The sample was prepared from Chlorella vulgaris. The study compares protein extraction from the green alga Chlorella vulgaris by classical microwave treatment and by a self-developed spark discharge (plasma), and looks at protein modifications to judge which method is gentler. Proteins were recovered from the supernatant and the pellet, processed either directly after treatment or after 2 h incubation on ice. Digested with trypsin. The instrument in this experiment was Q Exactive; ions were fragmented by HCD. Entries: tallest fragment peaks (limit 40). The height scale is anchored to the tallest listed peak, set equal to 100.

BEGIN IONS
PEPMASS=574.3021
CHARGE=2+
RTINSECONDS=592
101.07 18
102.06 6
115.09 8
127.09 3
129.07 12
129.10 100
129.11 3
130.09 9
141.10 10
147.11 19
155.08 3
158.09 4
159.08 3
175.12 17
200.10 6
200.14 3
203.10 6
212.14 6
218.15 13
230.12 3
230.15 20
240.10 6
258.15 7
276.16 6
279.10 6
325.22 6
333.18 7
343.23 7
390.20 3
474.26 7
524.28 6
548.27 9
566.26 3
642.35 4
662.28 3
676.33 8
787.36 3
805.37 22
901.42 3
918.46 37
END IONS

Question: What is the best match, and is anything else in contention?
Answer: TKLEQSQGEK (prob. 99%)

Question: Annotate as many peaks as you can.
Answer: 101.07 (imm Q), 102.06 (imm E), 129.10 (y(1)-18), 130.09 (y(1)-17), 147.11 (y(1)), 212.14 (b(2)-18), 230.15 (b(2)), 258.15 (y(2)-18), 276.16 (y(2)), 325.22 (b(3)-18), 333.18 (y(3)), 343.23 (b(3)), 548.27 (y(5)), 676.33 (y(6)), 787.36 (y(7)-18), 805.37 (y(7)), 901.42 (y(8)-17), 918.46 (y(8))

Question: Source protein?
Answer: ATP synthase epsilon chain, chloroplastic (atpE, P32979), residues 101 to 110 (shared; other genes: 1).

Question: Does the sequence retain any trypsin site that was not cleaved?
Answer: 1, located after K2.

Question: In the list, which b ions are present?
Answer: b2 and b3.